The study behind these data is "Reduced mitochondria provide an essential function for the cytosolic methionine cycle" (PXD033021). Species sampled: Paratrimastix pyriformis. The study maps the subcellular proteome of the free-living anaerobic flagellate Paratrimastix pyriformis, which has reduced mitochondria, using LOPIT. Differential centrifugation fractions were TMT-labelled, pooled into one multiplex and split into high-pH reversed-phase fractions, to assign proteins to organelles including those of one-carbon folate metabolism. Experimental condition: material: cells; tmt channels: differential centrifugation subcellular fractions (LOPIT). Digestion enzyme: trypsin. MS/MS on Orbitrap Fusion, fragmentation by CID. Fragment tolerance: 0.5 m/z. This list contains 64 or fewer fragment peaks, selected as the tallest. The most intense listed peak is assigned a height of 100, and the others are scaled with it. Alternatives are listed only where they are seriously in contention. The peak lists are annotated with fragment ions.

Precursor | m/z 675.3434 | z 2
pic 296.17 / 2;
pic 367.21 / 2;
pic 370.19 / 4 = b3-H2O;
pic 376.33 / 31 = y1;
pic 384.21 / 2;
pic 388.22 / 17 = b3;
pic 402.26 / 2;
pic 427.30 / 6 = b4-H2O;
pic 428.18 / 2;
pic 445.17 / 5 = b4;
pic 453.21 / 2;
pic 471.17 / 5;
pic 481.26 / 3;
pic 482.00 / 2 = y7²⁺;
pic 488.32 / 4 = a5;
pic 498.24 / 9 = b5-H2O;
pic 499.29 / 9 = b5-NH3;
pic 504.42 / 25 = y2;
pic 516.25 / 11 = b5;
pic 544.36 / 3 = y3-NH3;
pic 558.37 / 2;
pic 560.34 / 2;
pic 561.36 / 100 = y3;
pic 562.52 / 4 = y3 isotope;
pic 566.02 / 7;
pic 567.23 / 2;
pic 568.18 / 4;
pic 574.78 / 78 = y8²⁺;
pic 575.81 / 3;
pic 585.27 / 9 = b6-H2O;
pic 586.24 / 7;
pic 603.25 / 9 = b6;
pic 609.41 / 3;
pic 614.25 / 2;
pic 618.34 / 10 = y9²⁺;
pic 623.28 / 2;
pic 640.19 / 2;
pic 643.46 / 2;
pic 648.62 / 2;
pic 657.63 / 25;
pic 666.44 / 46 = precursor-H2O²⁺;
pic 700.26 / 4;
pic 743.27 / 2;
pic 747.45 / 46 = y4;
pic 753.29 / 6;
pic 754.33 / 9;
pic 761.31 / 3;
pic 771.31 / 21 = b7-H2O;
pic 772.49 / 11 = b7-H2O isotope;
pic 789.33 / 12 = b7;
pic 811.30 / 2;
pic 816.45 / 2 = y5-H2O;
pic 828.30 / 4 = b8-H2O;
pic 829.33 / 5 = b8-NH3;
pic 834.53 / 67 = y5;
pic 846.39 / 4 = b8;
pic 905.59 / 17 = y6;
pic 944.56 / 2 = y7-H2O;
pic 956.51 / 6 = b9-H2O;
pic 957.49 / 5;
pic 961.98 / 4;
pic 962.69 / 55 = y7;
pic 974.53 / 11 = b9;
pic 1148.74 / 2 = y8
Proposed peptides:
#1 NSWGASWGQK[TMT6plex] (prob. 99%)
Calculated mass: 1348.6727 Da
Precursor mass error: -0.3 ppm
Share of listed intensity explained: 84%
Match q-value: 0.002
Organism: Paratrimastix pyriformis
Neutral mass: 1348.672 Da
Residues whose order the peaks leave open: none